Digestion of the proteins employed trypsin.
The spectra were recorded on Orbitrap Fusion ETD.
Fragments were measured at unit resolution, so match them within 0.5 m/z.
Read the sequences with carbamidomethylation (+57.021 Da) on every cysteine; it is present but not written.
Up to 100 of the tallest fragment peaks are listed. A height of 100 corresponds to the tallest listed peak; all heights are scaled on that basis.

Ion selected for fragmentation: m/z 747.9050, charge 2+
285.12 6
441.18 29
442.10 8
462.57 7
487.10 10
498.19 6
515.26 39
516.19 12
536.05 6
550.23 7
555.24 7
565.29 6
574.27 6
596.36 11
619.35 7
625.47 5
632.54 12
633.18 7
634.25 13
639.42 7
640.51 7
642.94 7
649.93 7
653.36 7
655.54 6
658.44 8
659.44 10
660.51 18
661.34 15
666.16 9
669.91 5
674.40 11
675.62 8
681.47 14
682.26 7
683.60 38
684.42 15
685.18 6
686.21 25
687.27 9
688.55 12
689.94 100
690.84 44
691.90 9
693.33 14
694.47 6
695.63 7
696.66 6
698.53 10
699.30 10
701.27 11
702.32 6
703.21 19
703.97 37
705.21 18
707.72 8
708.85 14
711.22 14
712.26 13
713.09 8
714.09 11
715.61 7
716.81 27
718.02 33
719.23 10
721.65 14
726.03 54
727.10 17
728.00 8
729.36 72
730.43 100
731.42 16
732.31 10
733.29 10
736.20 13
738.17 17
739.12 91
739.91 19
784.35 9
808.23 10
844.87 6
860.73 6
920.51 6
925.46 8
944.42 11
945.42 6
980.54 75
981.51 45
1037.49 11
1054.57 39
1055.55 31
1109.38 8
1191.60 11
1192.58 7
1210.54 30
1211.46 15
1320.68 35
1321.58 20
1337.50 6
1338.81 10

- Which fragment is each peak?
  285.12 is b2; 441.18 is y3; 442.10 is y3 isotope; 498.19 is b4-NH3; 515.26 is b4; 516.19 is b4 isotope; 555.24 is y9²⁺; 693.33 is b6-H2O; 739.12 is precursor-H2O²⁺; 784.35 is y6; 925.46 is b8; 980.54 is y8; 981.51 is y8 isotope; 1037.49 is b9-NH3; 1054.57 is b9; 1055.55 is b9 isotope; 1191.60 is b10; 1210.54 is y10; 1211.46 is y10 isotope; 1320.68 is b11; 1321.58 is b11 isotope

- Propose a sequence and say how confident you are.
  1. KRTEPVTLEHER 98%

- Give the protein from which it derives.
  Lysophosphatidylserine lipase ABHD12 (Abhd12, Q99LR1), residues 3 to 14.

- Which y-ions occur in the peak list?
  y3, y6, y8, y9 and y10.